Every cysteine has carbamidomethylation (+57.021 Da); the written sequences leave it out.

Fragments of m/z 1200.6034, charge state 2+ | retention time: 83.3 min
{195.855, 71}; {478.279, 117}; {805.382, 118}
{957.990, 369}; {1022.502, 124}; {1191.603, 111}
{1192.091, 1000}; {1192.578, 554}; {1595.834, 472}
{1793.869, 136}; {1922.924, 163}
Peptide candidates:
1) NLEEYRPALFVANFEEVFGR 0.90
Mods: none | Chemical formula: C111H162N28O32 | Theoretical neutral mass: 2399.1910 Da | Mass error: +0.5 ppm | Share of listed intensity explained: 81% | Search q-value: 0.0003 | Source protein: Nephrocystin 3-like N-terminal domain-containing protein (ASPBRDRAFT_162737, A0A1L9U5M6) | Position in protein: 1554-1573 | Species: Aspergillus brasiliensis | Order not fixed by the main ion series: N1-E3, Y5-R6, P7-E15, V17-R20
Annotated peaks:
478.28 → y(4)
805.38 → b(6)
957.99 → y(16) 2+
1022.50 → y(17) 2+
1191.60 → parent-H2O 2+
1192.09 → parent-NH3 2+
1595.83 → y(14)
1793.87 → b(15)
1922.92 → b(16)

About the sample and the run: Species of origin: Aspergillus brasiliensis CBS 101740. The sample: strain: CBS 101740; material: conidia; treatment: untreated control; dose: 0 J/cm2. Cleaved with trypsin. Acquisition instrument: Q Exactive HF.